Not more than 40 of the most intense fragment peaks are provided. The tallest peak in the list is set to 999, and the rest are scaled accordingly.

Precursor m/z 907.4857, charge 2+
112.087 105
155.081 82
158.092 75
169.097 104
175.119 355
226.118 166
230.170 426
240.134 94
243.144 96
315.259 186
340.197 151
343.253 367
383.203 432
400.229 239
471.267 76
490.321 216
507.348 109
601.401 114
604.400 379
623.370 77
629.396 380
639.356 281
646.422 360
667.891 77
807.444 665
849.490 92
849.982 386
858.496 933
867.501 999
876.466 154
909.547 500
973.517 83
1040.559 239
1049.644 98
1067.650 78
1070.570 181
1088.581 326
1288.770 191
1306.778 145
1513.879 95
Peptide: [TMT6plex]-LFRPPS[Phospho]PAPAAPGAR (prob. 0.99)
Formula: C77[13C]4H130N22[15N]O22P
Monoisotopic mass: 1812.9603 Da
Precursor mass error: -1.9 ppm
Bonds covered: 8 of 14
Fragment ions: 858.496 p-H3PO4++, 807.444 y9, 909.547 b6-H3PO4, 383.203 y4-NH3, 230.170 cleaved tag, 629.396 b3-NH3, 343.253 b1, 646.422 b3, 175.119 y1, 639.356 y7, 400.229 y4, 490.321 b2, 315.259 a1, 1070.570 y12-H3PO4, 226.118 internal-APG, 876.466 y10-H3PO4, 112.087 imm(R-NH3), 169.097 internal-PA, 240.134 internal-APA, 973.517 y11-H3PO4, 155.081 internal-PG, 623.370 b10-H3PO4++, 471.267 y5, 158.092 y1-NH3

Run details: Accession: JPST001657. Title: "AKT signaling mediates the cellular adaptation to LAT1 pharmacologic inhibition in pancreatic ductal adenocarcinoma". Organism: Homo sapiens. enzyme=trypsin. Instrument: Q Exactive.